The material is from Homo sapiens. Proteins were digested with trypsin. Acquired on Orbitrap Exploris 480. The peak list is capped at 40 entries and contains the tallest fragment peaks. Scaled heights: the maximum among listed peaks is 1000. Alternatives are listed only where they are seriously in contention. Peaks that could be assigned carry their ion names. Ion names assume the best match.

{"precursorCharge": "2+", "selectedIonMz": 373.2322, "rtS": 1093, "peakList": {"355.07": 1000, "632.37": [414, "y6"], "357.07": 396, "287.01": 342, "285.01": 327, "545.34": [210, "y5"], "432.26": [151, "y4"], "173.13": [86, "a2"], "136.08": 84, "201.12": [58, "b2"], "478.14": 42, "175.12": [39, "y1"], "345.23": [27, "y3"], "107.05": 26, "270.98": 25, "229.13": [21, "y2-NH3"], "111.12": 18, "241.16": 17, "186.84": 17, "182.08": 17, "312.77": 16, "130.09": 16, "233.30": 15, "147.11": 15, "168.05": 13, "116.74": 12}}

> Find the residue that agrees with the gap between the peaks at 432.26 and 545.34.
For a gap of 113.08, the match is leucine or isoleucine (L/I), with residue mass 113.08.

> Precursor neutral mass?
744.450 Da, which is the difference m/z − 1.00728 multiplied by 2.

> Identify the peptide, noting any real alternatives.
ISISVAR
Reliability: secure, 99%

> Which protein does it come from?
Keratin, type II cytoskeletal 1 (KRT1, P04264), residues 76 to 82.

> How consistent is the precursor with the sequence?
Against the calculated m/z of 373.2320, the error is +0.6 ppm.

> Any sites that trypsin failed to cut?
No, none.

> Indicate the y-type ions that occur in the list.
y1, y3, y4, y5 and y6.